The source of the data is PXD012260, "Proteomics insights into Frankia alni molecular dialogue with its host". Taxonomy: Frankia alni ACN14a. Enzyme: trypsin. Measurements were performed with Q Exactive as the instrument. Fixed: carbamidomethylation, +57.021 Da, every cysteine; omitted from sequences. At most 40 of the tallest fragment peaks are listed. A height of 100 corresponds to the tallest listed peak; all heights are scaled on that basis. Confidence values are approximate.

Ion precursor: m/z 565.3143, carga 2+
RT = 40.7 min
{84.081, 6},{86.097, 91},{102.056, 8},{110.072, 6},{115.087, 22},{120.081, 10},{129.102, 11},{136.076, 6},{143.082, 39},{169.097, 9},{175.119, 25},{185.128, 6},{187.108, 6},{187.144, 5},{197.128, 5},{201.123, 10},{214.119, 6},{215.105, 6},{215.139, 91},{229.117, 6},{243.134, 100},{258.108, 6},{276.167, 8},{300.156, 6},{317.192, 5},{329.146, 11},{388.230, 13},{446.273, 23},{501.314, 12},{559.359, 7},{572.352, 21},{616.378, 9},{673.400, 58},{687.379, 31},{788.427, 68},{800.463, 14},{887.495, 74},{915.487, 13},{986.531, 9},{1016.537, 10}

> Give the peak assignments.
175.119: y1
446.273: y4
559.359: y5
616.378: y6
673.400: y7
788.427: y8
887.495: y9
1016.537: y10
243.134: b2
215.139: a2
201.123: int(EV-CO)
229.117: int(EV)
86.097: imm. L/I
102.056: imm. E

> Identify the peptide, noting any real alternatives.
LEVDGGIGTIR
Reliability: 99%
Another precursor seems to contribute: AAADLDALAAAR (2+, m/z 564.80): b2 143.082, b3 214.119, y3 317.192, b4 329.146, y4 388.230, y5 501.314, y6 572.352, y7 687.379, y8 800.463, y9 915.487, y10 986.531